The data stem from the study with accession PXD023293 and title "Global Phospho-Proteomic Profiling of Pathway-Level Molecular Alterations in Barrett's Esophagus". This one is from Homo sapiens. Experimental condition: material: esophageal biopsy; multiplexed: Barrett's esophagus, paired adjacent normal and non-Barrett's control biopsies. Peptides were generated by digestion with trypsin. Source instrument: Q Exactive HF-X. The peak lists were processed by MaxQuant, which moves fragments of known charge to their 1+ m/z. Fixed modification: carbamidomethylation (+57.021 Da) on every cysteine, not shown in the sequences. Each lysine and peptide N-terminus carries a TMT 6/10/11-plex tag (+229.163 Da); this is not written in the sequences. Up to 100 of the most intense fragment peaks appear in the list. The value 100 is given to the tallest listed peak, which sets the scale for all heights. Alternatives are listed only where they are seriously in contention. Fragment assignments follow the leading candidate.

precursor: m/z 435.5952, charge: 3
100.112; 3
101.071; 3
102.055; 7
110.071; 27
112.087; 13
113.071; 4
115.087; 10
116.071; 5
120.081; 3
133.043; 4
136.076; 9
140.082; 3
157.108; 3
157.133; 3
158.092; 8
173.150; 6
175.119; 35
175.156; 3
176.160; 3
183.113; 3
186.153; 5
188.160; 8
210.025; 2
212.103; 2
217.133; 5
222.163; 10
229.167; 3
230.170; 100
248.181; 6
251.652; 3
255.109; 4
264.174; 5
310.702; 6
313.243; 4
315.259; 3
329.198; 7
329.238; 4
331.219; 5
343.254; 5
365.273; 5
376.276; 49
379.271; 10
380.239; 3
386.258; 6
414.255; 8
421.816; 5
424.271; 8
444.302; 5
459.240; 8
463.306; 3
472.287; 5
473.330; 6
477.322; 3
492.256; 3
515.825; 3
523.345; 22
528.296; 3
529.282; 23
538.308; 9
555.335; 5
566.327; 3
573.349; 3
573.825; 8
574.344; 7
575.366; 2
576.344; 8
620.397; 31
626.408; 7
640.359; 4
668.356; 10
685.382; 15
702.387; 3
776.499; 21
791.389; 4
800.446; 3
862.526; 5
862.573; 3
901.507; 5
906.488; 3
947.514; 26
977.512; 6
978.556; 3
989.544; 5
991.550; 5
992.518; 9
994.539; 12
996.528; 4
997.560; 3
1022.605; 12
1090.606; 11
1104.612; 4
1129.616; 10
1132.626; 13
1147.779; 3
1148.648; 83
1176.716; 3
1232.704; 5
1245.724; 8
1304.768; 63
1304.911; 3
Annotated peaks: intact tag at 230.17; p at 1304.77; y1 at 376.28; y3 at 620.40; b3 at 529.28; y2 at 523.35; y4 at 776.50; b4 at 685.38; immonium R-NH3 at 112.09; b4-NH3 at 668.36; b2 at 414.26; y3^2 at 310.70; a2 at 386.26; immonium F at 120.08; y4-NH3^2 at 380.24; y6 at 978.56
Candidate peptides:
1. PSDRPFK: 99%
PTMs: only the fixed ones; Theoretical neutral mass: 1303.7654 Da; Mass error: -1.3 ppm; Explained intensity: 39%; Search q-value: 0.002; Protein match: Microtubule-associated protein 1 light chain 3 alpha (MAP1LC3A, Q9H492); Residues: 2-8; Residues whose order the peaks leave open: none